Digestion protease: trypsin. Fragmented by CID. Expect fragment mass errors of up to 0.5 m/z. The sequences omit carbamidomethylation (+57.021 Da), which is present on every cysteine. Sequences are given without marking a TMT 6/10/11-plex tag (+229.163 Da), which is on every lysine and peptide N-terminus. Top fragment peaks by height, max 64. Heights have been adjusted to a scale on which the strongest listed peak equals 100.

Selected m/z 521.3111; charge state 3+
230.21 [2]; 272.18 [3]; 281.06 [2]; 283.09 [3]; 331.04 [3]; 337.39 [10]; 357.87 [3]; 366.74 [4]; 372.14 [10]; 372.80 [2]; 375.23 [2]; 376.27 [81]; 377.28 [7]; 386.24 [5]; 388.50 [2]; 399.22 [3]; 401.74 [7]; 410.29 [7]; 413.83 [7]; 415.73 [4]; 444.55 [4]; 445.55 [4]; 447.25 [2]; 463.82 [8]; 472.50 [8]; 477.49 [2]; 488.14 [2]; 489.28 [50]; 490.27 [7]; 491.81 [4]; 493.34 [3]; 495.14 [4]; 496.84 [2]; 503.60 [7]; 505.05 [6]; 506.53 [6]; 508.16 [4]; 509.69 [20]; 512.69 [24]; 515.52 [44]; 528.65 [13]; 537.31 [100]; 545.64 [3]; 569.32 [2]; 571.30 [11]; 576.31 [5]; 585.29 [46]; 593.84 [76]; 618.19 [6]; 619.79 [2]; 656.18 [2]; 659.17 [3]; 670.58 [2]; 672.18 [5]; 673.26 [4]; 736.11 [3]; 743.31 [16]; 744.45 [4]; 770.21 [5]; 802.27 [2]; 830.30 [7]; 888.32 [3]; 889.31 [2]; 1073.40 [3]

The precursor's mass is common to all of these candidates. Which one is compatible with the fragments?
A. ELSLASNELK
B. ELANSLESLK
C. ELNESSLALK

A, that is, ELSLASNELK. b and y ions that find a matching peak: 12 for A, 7 for B and 10 for C.

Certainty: 98%
Peaks accounted for:
331.04 → a1
372.14 → b5 2+
376.27 → y1
377.28 → y1 iso1
410.29 → y5 2+
415.73 → b6 2+
463.82 → b7-H2O 2+
472.50 → b7 2+ or b2
489.28 → y2
490.27 → y2 iso1
515.52 → precursor-H2O 3+
528.65 → b8-H2O 2+ or b8-NH3 2+
537.31 → b8 2+
593.84 → b9 2+
618.19 → y3
672.18 → b4
743.31 → b5
744.45 → b5 iso1
830.30 → b6
1073.40 → b8